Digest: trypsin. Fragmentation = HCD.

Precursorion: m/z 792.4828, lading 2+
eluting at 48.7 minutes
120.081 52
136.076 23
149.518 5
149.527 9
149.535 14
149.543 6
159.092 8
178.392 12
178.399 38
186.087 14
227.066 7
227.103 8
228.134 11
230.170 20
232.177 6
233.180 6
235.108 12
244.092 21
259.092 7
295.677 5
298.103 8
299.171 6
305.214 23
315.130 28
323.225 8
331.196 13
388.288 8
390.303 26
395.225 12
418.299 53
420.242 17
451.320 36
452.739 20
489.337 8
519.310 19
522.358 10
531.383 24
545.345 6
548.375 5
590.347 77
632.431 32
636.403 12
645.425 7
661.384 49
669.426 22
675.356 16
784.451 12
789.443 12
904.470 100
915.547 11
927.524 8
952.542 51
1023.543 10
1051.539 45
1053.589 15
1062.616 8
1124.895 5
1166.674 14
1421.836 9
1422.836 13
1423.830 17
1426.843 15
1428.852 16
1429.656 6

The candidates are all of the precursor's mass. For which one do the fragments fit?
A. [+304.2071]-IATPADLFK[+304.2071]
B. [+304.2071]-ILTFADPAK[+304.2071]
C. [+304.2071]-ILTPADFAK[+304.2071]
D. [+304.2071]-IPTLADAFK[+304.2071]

Candidate C: [+304.2071]-ILTPADFAK[+304.2071]. For the b and y ions, the match counts are 4 for A, 9 for B, 12 for C and 6 for D.

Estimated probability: 0.90
Identified fragments:
  120.081 immonium F
  305.214 intact tag
  390.303 a1
  418.299 b1
  451.320 y1
  522.358 y2
  531.383 b2
  632.431 b3
  669.426 y3
  784.451 y4
  915.547 b6
  952.542 y6
  1053.589 y7
  1062.616 b7
  1166.674 y8